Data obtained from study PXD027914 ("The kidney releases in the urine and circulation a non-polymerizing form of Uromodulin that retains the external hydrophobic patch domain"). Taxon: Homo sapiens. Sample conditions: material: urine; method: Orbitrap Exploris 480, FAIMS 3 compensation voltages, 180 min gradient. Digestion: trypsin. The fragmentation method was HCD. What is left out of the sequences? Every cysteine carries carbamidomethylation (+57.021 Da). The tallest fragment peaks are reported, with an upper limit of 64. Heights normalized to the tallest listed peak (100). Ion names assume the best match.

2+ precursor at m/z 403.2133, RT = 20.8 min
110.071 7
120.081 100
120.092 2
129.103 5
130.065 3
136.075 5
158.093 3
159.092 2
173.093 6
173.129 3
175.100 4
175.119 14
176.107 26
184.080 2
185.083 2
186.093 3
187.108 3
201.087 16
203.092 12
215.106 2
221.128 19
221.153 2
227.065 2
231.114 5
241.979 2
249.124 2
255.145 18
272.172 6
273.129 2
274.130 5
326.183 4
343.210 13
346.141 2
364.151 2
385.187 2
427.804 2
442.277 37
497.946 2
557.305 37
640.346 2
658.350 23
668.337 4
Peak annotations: 175.119 is y1; 272.172 is y2; 343.210 is y3; 442.277 is y4; 557.305 is y5; 658.350 is y6; 249.124 is b2; 364.151 is b3; 158.093 is y1-NH3; 255.145 is y2-NH3; 326.183 is y3-NH3; 640.346 is y6-H2O; 231.114 is b2-H2O; 346.141 is b3-H2O; 221.128 is a2; 120.081 is F immonium
Proposed peptide: FTDVAPR
Certainty: 0.99
Close rivals: -
Mods: none | Molecular formula: C36H56N10O11 | Calculated monoisotopic mass: 804.4130 Da | Mass error: -1.2 ppm | Share of listed intensity explained: 70% | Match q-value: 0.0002 | Protein: Diamine oxidase [copper-containing] (AOC1, P19801) | Residues: 184-190 | Protein's organism: Homo sapiens | Neutral mass: 804.412 Da